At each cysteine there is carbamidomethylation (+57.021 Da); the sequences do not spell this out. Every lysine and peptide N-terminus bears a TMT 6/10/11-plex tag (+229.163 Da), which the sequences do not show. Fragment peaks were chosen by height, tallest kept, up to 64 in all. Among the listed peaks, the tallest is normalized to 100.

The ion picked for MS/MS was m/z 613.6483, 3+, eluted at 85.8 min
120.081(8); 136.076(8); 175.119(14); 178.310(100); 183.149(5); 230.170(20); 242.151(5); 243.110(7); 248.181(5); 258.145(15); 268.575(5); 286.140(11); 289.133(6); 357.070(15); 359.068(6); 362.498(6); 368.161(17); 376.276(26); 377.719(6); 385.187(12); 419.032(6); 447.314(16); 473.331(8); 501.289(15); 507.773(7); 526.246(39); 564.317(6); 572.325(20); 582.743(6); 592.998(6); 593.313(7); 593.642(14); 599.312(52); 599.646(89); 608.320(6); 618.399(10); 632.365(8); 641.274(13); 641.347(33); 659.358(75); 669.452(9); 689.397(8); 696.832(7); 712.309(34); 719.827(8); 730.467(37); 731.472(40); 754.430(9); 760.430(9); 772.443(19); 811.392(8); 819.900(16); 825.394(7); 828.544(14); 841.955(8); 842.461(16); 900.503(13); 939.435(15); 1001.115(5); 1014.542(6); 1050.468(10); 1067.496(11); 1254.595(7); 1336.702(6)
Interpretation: AAEASIQNLADGYMR
Confidence: 0.99
Lower-ranked matches: -
PTMs: only the fixed ones; Elemental formula: C75[13C]4H128N21[15N]O26S; Calculated mass: 1837.9195 Da; Bond coverage: 10 of 14; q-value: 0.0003
Matched peaks: 175.119 = y1, 526.246 = y4, 641.274 = y5, 712.309 = y6, 825.394 = y7, 939.435 = y8, 1067.496 = y9, 501.289 = b3, 572.325 = b4, 659.358 = b5, 772.443 = b6, 900.503 = b7, 1014.542 = b8, 289.133 = y2-NH3, 1050.468 = y9-NH3, 641.347 = b5-H2O, 754.430 = b6-H2O, 136.076 = imm(Y), 230.170 = tag ion

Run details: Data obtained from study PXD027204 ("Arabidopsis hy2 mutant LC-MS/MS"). Species of origin: Arabidopsis thaliana. Sample conditions: strain: Col-4; material: seedlings; genotype: wild type; medium: half-strength Murashige and Skoog, 1% sucrose, agar; fraction: 5. Peptides were generated by digestion with trypsin. Instrument: Orbitrap Fusion Lumos, HCD.